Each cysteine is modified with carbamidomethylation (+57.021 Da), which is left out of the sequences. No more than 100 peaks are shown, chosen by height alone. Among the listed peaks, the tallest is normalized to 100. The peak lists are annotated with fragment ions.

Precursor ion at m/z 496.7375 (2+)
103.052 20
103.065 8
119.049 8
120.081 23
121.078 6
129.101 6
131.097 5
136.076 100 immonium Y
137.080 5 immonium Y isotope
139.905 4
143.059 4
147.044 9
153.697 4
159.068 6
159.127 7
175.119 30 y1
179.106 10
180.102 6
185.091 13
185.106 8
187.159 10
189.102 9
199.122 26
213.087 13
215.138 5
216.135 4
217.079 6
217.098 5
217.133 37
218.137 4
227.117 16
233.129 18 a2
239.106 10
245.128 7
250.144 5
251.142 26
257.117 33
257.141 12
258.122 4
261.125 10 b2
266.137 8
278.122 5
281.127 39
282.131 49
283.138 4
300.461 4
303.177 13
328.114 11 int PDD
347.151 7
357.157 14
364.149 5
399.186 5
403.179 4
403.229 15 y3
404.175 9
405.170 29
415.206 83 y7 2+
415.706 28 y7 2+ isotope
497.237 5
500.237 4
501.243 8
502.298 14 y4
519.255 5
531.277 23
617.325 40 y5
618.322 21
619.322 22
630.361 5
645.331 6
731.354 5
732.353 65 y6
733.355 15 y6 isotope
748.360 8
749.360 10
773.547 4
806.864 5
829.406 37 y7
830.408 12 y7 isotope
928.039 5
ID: YPDDVLDR
Probability: 99%
Modified residues: none | Mass error: -0.6 ppm | Cleavages seen: 6 of 7 | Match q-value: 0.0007 | Stretches of unproven order: L6-D7

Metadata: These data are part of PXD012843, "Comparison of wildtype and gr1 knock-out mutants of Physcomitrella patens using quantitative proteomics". Derived from Physcomitrium patens. Experimental condition: material: protonema; treatment: low light; mixed genotypes: wild type background (plastid roGFP2 sensor line) and gr1 knockout. Proteins were proteolysed with trypsin. Instrument: Q Exactive, HCD.